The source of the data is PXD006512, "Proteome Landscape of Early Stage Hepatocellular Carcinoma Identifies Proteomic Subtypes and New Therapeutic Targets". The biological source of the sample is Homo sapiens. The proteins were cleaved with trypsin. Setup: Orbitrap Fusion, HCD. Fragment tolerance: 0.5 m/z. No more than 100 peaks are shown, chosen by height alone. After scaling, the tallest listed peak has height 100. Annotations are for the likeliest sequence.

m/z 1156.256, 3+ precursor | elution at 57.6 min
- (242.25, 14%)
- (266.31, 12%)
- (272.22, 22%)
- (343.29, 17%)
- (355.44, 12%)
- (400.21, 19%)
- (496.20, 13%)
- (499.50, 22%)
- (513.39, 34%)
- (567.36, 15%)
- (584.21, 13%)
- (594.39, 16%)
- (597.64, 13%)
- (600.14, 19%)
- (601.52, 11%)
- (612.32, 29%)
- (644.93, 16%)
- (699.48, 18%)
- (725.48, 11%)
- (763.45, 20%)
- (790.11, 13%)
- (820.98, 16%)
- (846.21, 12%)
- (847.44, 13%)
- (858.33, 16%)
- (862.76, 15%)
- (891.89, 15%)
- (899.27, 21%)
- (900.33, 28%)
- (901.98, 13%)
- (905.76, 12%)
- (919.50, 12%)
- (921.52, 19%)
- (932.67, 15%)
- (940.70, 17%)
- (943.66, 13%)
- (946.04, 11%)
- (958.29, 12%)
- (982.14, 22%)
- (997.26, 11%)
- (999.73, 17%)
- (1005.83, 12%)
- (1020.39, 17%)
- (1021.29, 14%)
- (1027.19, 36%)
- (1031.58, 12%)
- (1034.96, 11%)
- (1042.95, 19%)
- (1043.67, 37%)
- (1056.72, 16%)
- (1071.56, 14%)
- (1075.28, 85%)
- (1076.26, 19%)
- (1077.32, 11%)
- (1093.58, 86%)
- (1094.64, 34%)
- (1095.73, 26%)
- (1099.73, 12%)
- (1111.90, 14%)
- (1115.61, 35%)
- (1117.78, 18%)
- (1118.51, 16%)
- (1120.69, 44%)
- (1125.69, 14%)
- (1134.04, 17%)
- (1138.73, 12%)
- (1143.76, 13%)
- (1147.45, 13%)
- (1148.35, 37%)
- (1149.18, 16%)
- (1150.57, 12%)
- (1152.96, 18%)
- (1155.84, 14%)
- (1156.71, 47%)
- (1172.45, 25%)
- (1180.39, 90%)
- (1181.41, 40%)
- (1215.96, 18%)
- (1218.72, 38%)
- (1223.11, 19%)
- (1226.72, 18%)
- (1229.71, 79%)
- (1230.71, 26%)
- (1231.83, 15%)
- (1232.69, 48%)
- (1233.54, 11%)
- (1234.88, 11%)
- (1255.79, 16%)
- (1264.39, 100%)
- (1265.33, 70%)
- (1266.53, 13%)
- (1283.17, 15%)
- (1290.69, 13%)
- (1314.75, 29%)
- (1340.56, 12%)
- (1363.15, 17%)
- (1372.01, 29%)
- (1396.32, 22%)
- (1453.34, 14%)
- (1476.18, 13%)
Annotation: y2 272.22, y3 400.21, y4 or b5 499.50, b6-H2O 594.39, b6 612.32, y6 699.48, b7 725.48, y8 919.50, y16 2+ 932.67, b9 940.70, b20 2+ 1031.58, y9 1056.72, y19 2+ 1075.28, y10 1143.76, prec-H2O 3+ 1150.57, y21 2+ 1180.39, y22 2+ 1215.96, y23 2+ 1264.39, y11 1290.69, y24 2+ 1314.75, y25 2+ 1372.01
Top hit: VTGIQLLNTPAPLPTSC[+57.0215]NPSDM[+15.9949]SHGYVTVKPR 99%
Modifications: carbamidomethylation on C17 and oxidation on M22
Formula: C150H244N42O48S2
Calculated monoisotopic mass: 3465.7385 Da
Matched intensity: 26%
Cleavages seen: 16 of 31
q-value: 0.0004
Residues the ladder does not order: V1-L6, P12-L13, P14-S16, C17-S20, G25-Y26, V27-V29, P31-R32